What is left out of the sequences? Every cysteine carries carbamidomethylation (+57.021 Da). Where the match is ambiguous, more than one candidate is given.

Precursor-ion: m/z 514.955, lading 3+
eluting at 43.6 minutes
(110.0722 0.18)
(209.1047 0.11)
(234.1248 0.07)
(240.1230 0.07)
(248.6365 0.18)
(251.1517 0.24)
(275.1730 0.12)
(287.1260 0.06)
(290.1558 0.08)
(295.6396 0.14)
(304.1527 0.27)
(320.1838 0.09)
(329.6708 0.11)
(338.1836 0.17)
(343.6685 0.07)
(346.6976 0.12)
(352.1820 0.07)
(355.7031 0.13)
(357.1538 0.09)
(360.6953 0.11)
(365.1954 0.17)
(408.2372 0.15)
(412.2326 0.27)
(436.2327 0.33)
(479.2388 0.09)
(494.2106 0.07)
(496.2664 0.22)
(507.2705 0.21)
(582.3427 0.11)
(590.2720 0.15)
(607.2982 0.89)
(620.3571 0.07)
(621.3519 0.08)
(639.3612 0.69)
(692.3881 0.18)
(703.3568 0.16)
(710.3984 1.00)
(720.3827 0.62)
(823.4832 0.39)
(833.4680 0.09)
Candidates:
1. LHNNQLLAGGLHAGK - strong, 90%
PTMs: none
Theoretical neutral mass: 1541.8427 Da
Organism: Homo sapiens
Marked peaks: 110.0722: imm. H; 209.1047: internal-HA; 240.1230: b4^2; 251.1517: b2; 275.1730: y3; 295.6396: b5-NH3^2; 304.1527: b5^2; 320.1838: y7^2; 352.1820: b6-NH3^2; 355.7031: y8^2; 357.1538: internal-NNQ; 360.6953: b6^2; 365.1954: b3; 412.2326: y4; 479.2388: b4; 494.2106: internal-HNNQ; 582.3427: y6; 590.2720: b5-NH3; 607.2982: b5; 639.3612: y7; 692.3881: a6; 703.3568: b6-NH3; 710.3984: y8; 720.3827: b6; 823.4832: y9; 833.4680: b7

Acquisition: The sample was obtained from Homo sapiens. Peptide fragmentation: HCD.